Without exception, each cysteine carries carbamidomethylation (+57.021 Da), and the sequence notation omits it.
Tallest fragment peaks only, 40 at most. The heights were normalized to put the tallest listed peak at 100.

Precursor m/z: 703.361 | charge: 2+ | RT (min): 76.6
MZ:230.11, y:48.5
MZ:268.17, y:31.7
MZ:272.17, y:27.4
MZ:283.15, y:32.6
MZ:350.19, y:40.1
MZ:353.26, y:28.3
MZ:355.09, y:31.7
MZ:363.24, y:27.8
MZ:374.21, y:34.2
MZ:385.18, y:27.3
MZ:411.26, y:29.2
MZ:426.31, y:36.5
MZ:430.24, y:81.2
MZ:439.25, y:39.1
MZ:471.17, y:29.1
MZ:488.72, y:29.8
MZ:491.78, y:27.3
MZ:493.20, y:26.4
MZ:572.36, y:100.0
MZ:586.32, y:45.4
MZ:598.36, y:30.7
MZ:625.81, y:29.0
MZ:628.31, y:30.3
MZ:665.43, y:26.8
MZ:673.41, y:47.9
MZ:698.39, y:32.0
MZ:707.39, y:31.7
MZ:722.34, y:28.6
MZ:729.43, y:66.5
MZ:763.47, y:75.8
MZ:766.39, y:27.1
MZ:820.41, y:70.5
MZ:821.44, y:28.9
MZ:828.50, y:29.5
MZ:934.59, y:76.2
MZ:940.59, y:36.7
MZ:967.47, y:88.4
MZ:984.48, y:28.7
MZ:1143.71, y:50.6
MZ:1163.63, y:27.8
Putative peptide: [Gln->pyro-Glu]-QTLLFSATMPWK
Match confidence: 90%
Molecular formula: C67H100N14O17S
Monoisotopic mass: 1404.7112 Da
Intensity explained: 20%
Cleavages seen: 3 of 11
Measured neutral mass: 1404.707 Da
Peak assignments:
mz,ion
430.24,y3
820.41,y7
967.47,y8
439.25,b4
586.32,b5

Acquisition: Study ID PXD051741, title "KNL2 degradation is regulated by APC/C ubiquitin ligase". Organism(s): Arabidopsis thaliana. The study asks how the kinetochore protein KNL2 is degraded in Arabidopsis and tests the role of the APC/C ubiquitin ligase. Tagged KNL2 was affinity-purified from Arabidopsis suspension cells, and the co-purified proteins were identified by gel-based LC-MS/MS to find interaction partners, including ubiquitin-pathway proteins. Conditions of this sample: extract: IgG bead affinity purification, in-gel tryptic digest. Proteins were digested with trypsin. The measurements were made on maXis.